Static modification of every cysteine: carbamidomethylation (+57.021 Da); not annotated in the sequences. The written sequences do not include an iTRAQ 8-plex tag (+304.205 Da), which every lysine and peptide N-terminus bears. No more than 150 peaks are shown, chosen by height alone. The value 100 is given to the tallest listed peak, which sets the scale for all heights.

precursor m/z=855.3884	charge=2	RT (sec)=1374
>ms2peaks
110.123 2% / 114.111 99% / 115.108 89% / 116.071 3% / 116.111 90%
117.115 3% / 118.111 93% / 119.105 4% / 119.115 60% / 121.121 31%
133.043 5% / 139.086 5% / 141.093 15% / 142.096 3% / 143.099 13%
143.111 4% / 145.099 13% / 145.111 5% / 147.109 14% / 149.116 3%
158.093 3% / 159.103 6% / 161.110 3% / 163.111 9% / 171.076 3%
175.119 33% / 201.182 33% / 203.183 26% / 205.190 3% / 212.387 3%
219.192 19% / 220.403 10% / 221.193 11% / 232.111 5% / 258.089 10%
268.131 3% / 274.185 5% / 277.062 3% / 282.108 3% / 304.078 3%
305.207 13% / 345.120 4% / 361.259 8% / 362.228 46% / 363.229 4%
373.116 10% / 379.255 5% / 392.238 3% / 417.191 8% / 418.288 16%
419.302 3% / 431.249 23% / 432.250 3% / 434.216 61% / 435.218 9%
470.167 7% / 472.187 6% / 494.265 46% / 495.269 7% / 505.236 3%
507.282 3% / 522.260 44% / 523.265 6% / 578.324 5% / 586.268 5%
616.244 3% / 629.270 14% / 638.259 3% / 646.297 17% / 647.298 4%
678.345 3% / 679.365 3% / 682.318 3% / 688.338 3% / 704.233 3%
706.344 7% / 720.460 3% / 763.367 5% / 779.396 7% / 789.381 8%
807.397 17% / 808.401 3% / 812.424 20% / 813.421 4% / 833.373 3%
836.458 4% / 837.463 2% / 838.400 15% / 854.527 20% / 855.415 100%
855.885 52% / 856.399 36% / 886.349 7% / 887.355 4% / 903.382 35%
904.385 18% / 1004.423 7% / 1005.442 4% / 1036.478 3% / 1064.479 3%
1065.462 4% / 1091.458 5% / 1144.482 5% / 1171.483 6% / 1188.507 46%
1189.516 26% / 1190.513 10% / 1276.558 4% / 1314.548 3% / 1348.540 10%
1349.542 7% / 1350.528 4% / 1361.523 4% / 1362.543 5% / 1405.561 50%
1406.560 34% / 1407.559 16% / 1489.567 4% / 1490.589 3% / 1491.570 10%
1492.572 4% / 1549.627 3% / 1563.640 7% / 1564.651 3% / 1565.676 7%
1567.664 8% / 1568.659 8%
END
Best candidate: GCPSTPCPDCVR
P(correct): 0.99
Modified residues: only the fixed ones | Elemental formula: C61[13C]7H112N21[15N]O23S3 | Mass error: -0.9 ppm | Bond coverage: 9 of 11 | Observed mass: 1708.762 Da
Annotation: reporter ion 114.111, reporter ion 115.108, reporter ion 116.111, reporter ion 117.115, reporter ion 118.111, reporter ion 119.105, reporter ion 119.115, reporter ion 121.121, Imm-C(cam) 133.043, y1-NH3 158.093, y1 175.119, int(CP) 258.089, y2 274.185, int(CPS) 345.120, b1 362.228, b1 M+1 363.229, int(CPD) 373.116, y3-NH3 417.191, y3 434.216, y3 M+1 435.218, int(PCPD) 470.167, int(PDCV) 472.187, a2 494.265, a2 M+1 495.269, b2 522.260, b2 M+1 523.265, y5-NH3 629.270, y5 646.297, y5 M+1 647.298, b4-H2O 688.338, b4 706.344, a5 779.396, b5-H2O 789.381, b5 807.397, b5 M+1 808.401, y7-NH3 886.349, y7-NH3 M+1 887.355, y7 903.382, y7 M+1 904.385, y8 1004.423, a7 1036.478, b7 1064.479, y9 1091.458, y10-NH3 1171.483, y10 1188.507, y10 M+1 1189.516, y10 M+2 1190.513, b9 1276.558, y11 1348.540, y11 M+1 1349.542

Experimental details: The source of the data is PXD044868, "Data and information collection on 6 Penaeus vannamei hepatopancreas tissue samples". Sampled organism(s): Penaeus vannamei. Conditions of this sample: material: hepatopancreas; treatment: white spot syndrome virus infection; time: 12 h post infection. The proteins had been digested by trypsin. The experiment used Q Exactive HF as its mass spectrometer.